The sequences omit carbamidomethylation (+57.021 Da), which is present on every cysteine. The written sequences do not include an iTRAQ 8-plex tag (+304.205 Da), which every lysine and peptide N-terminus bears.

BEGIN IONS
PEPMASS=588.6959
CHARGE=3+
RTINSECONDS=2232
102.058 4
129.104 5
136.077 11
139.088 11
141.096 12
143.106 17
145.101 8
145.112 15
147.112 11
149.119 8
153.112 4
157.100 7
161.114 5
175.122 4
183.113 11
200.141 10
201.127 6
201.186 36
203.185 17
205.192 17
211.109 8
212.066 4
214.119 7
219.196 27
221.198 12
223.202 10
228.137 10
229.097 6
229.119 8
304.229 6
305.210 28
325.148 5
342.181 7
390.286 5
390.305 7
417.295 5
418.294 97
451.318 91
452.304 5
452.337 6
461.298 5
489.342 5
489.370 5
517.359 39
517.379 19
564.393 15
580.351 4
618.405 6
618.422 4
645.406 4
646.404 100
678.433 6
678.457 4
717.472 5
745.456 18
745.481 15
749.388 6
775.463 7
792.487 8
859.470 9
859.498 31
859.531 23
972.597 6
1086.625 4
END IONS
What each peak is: {"214.119": "internal VN", "229.119": "internal VE", "305.210": "intact tag", "390.305": "a1", "418.294": "b1", "451.318": "y1", "489.370": "a2", "517.359": "b2", "564.393": "y2", "618.405": "a3", "646.404": "b3", "678.433": "y3", "717.472": "a4", "745.481": "b4", "775.463": "y4-NH3", "792.487": "y4", "859.531": "b5", "972.597": "b6", "1086.625": "b7"}
Candidate sequences:
* LVEVNLNNIK - 99%
Elemental formula: C65[13C]14H138N20[15N]2O22 | Precursor error: -6.1 ppm | Explained intensity: 52% | Backbone bonds with an ion: 9 of 9 | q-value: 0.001 | Protein match: Tropomodulin 3 (TMOD3, A0ABI7ZNA3) | Species: Felis catus | Order taken from the database: none

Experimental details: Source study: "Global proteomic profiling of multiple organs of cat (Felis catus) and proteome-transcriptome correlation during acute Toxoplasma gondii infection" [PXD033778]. The biological source of the sample is Felis catus. Sample conditions: time: 7 days post-infection. Enzyme: trypsin. Run on TripleTOF 5600.